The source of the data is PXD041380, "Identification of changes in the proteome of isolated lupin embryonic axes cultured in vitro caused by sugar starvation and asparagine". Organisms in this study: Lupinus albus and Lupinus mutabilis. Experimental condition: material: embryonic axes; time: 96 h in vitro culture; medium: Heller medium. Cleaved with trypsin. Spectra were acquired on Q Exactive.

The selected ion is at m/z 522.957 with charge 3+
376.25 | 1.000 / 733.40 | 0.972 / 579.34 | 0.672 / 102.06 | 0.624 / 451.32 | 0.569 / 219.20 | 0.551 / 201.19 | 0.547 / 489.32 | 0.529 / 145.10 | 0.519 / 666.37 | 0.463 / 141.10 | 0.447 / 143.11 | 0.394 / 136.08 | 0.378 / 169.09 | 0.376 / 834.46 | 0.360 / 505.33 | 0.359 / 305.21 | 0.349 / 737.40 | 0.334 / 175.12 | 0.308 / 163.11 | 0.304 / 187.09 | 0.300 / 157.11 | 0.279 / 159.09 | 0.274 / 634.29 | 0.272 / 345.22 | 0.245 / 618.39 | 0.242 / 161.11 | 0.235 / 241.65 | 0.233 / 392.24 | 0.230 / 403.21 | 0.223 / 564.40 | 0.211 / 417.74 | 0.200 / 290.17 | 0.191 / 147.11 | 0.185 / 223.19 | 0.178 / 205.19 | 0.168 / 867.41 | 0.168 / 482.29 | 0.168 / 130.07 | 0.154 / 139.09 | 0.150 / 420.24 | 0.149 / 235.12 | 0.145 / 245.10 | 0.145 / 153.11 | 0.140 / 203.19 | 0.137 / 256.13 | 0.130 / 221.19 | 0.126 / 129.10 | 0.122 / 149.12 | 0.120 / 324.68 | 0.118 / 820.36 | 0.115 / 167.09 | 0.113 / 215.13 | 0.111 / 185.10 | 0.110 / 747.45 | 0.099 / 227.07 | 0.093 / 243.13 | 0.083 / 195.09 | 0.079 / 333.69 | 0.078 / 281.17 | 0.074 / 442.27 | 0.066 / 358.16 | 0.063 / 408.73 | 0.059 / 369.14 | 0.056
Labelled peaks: 376.25 (b1); 733.40 (b4); 579.34 (y5); 666.37 (y6); 834.46 (y8); 305.21 (intact tag); 737.40 (y7); 175.12 (y1); 157.11 (y1-18); 345.22 (y3); 241.65 (y4^2+); 290.17 (y5^2+); 482.29 (y4); 324.68 (y6-18^2+); 333.69 (y6^2+); 358.16 (int(IED)); 408.73 (y8-18^2+)
Ranking: {"[iTRAQ8plex]-AIEDPASPHGIR": "very strong, 99%"}
Theoretical neutral mass: 1565.8469 Da
Source protein: Lipoxygenase (Lalb_Chr22g0351931, A0A6A4NE44)
Location: 613-624
Measured neutral mass: 1565.849 Da
Residues the ladder does not order: I2-D4, G10-I11